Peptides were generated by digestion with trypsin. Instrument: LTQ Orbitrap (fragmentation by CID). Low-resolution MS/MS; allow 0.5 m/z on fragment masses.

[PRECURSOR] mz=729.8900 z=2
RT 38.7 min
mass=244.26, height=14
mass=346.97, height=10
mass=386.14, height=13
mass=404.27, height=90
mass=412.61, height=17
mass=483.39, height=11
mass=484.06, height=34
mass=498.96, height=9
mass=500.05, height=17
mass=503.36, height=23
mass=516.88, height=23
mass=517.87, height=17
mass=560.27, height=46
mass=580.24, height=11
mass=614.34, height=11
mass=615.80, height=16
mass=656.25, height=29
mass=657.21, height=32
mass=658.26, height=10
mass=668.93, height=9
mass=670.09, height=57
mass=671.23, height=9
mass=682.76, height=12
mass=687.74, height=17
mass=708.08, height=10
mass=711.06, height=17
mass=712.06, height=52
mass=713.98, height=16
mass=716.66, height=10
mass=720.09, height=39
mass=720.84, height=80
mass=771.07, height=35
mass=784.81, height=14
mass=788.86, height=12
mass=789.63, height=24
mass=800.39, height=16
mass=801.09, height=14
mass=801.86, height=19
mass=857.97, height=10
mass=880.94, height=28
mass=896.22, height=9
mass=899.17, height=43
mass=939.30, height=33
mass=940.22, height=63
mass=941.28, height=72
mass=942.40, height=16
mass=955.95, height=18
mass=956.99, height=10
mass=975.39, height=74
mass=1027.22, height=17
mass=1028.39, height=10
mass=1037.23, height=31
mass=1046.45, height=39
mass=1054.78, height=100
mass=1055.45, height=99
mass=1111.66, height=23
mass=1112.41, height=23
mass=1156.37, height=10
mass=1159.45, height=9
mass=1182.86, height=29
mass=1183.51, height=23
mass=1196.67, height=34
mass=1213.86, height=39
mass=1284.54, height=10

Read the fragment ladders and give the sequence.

Precursor (2+) at m/z 729.8900: neutral mass 1457.765 Da.

For the y series, read from the C-terminus and start from water plus a proton (19.018):
y? 346.97: +327.95 = a gap, not read here
y? 404.27: +57.30 = G
y? 503.36: +99.09 = V
y? 560.27: +56.91 = G
y? 975.39: +415.12 = a gap, not read here
y? 1046.45: +71.06 = A
y? 1159.45: +113.00 = L/I
The whole peptide (MH+) lies 299.32 above the last y ion, matching a gap that could be L/I + W

The b ladder begins at 1.007 (a proton) and is read from the N-terminus:
b? 484.06: +483.05 = a gap, not read here
b? 670.09: +186.03 = W
b? 771.07: +100.98 = T
b? 899.17: +128.10 = K/Q
b? 1055.45: +156.28 = a gap that could be R, or G + V
b? 1112.41: +56.96 = G
b? 1183.51: +71.10 = A
b? 1284.54: +101.03 = T
Difference between MH+ less water and the last b ion: 156.22 = R

Together the steps give {299.32}LAWT(K/Q)GVGATR, with each open stretch written as its mass. I and L are not distinguished.

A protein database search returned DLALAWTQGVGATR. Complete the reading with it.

299.32 = DLA (calculated 299.148)
The peptide's calculated mass is 1457.763 Da.

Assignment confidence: almost certain, 99%
Peak labels:
- y3, 346.97
- y4-H2O or y8-H2O++, 386.14
- y4, 404.27
- b5, 484.06
- y5, 503.36
- y6, 560.27
- y11++, 580.24
- y12++, 615.80
- b6, 670.09
- b6 isotope, 671.23
- p-H2O++, 720.84
- b7, 771.07
- b8, 899.17
- y9, 975.39
- y10, 1046.45
- b10, 1055.45
- b11, 1112.41
- y11, 1159.45
- b12, 1183.51
- b13, 1284.54